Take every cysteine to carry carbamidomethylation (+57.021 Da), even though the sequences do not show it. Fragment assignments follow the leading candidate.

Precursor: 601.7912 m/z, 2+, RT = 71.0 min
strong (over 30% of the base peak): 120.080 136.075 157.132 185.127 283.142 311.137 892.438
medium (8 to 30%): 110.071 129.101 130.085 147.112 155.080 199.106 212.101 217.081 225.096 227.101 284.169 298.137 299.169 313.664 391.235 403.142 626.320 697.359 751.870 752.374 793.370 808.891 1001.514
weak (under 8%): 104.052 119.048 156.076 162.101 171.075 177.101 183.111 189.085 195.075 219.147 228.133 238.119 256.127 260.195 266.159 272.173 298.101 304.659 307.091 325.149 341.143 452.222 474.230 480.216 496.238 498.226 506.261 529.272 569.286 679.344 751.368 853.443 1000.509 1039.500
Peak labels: y1 147.112 | y2 260.195 | y3 391.235 | y4 506.261 | y7 793.370 | y8 892.438 | y9 1039.500 | b2 311.137 | y1-H2O 129.101 | y1-NH3 130.085 | a2 283.142 | int SE-CO 189.085 | int SE 217.081 | int SEAD 403.142 | imm. M 104.052 | imm. F 120.080 | imm. Y 136.075
Suggested sequence: YFVSEADMLK, probability 0.99
Elemental formula: C55H83N11O17S
Calculated monoisotopic mass: 1201.5689 Da
Precursor error: -0.9 ppm
Bonds covered: 7 of 9
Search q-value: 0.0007
Taxon: Brugia malayi
Precursor neutral mass: 1201.568 Da
Residues whose order the peaks leave open: S4-A6

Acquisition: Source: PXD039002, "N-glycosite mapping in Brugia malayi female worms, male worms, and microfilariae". The biological material was derived from Brugia malayi. Experimental condition: material: whole worms; time: adult female; treatment: PNGase F deglycosylation in 18O water; extract: total tryptic peptides (no enrichment). Proteins were proteolysed with trypsin. MS instrument: Q Exactive | fragmentation: HCD.